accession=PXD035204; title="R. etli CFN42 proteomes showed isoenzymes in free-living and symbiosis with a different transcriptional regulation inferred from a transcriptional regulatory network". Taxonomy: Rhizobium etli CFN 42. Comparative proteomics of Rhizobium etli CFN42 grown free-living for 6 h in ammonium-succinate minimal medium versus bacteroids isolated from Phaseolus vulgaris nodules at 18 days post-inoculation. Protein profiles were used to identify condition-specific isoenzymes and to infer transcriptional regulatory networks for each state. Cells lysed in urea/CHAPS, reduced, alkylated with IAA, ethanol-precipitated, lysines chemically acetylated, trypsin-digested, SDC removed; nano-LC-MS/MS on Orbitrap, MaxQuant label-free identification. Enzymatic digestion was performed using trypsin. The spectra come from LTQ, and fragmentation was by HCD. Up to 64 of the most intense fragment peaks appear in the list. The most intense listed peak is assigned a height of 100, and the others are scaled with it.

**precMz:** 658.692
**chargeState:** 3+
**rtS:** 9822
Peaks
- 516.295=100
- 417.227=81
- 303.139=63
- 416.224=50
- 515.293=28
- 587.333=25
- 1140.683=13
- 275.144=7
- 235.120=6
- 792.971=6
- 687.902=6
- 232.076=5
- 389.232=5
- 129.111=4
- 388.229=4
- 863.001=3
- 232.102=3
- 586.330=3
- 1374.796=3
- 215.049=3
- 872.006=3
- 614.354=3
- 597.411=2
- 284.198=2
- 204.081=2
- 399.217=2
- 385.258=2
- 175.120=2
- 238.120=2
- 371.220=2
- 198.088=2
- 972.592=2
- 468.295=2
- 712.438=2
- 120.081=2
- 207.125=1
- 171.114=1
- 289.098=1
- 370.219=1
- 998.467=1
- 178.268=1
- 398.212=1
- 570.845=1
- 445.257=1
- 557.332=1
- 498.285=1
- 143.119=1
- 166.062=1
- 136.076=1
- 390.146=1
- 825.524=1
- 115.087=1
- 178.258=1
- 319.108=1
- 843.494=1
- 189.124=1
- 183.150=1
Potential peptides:
- AC[+57.0215]GTPLPHPAFLDLVPIR	probable, 90%
Monoisotopic mass: 1973.0557 Da
Intensity explained: 12%
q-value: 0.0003
Order not shown by the fragments: A1-C2, P5-L6, P7-H8, P9-A10, L14-V15, P16-I17
Assigned peaks: 1140.683 (y10), 792.971 (y14++), 687.902 (y12++), 232.076 (b2), 863.001 (y16-H2O++), 1374.796 (y12), 872.006 (y16++), 597.411 (y5), 204.081 (a2), 385.258 (y3), 175.120 (y1), 972.592 (y8), 712.438 (y6), 120.081 (imm. F), 289.098 (b3), 570.845 (y10++), 390.146 (b4), 825.524 (y7), 843.494 (y15++)